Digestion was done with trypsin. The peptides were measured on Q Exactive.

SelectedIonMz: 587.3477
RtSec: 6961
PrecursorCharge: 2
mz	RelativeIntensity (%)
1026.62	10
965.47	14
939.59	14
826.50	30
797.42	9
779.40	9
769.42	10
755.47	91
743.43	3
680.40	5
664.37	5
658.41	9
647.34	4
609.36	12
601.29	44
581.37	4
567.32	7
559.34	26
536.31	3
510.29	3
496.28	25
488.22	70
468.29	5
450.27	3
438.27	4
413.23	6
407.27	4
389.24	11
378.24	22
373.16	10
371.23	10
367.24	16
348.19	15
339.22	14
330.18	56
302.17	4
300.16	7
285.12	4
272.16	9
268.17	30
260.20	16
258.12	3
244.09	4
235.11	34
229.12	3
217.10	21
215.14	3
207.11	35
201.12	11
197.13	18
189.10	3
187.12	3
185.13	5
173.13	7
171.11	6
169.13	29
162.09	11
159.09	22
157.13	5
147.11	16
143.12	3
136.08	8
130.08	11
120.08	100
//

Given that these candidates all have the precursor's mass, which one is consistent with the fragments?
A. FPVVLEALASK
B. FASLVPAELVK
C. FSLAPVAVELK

Option C.

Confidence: confident, 99%
Annotation: 120.08 imm F, 143.12 internal VA-CO, 147.11 y1, 171.11 internal VA, 173.13 internal SL-CO, 197.13 internal PV, 201.12 internal SL, 207.11 a2, 217.10 b2-H2O, 229.12 internal VE, 235.11 b2, 260.20 y2, 268.17 internal APV, 272.16 internal SLA, 300.16 internal AVE, 330.18 b3-H2O, 348.19 b3, 367.24 internal PVAV, 371.23 y3-H2O, 378.24 y7++, 389.24 y3, 496.28 internal PVAVE, 559.34 y5, 609.36 internal PVAVEL, 658.41 y6, 755.47 y7, 826.50 y8, 939.59 y9, 1026.62 y10
Further peaks fit a co-eluting peptide: RTDDIPVWDQEFLK (3+), giving 407.27 y3, 536.31 y4, 601.29 b5, 664.37 y5, 779.40 y6, 797.42 b7, 965.47 y7